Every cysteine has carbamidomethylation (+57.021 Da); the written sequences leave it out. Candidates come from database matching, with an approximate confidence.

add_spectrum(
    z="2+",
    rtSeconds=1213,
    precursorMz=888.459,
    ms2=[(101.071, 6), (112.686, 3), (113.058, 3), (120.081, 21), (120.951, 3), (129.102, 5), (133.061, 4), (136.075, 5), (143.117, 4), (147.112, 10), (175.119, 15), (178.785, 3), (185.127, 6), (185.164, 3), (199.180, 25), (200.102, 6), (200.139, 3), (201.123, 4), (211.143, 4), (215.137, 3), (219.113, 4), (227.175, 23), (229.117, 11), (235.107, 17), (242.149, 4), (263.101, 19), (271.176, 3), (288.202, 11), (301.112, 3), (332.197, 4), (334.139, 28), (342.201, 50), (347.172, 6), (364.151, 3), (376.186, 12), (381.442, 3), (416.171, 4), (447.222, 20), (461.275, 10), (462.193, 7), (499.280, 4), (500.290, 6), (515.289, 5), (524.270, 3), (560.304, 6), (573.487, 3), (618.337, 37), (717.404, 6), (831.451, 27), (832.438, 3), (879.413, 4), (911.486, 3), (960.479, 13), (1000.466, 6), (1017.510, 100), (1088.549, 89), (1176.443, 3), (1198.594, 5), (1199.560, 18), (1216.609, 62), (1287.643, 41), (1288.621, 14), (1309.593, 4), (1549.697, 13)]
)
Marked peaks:
y(1) +R: 175.119
y(2) +L: 288.202
y(5) +GCL: 618.337
y(6) +V: 717.404
y(7) +N: 831.451
y(9) +GE: 1017.510
y(10) +A: 1088.549
y(11) +Q: 1216.609
y(12) +A: 1287.643
b(2) +LL: 227.175
b(3) +D: 342.201
b(5) +FA: 560.304
y(2)-NH3: 271.176
a(2): 199.180
int(AQ): 200.102
int(LD-CO): 201.123
int(FA): 219.113
int(LD): 229.117
int(DF-CO): 235.107
int(DF): 263.101
int(GEN): 301.112
int(DFA): 334.139
int(FAQ): 347.172
int(LDF): 376.186
int(LDFA): 447.222
int(DFAQ): 462.193
immonium Q: 101.071
immonium F: 120.081
Potential peptides: {"LLDFAQAGENVGCLLR": "confident"}
Formula: C77H126N22O24S
Matched intensity: 78%
Cleavages seen: 11 of 15
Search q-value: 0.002
Taxon: Dictyostelium discoideum
Precursor neutral mass: 1774.903 Da
Residues the ladder does not order: G8-E9, G12-L14

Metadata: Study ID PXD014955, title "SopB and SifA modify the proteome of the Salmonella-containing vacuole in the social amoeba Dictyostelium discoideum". Species in the dataset: Dictyostelium discoideum and Salmonella enterica subsp. enterica serovar Typhimurium str. 14028S. Recorded for this sample: fraction: gel slice 7. Proteins were digested with trypsin. MS instrument: Q Exactive | fragmentation: HCD.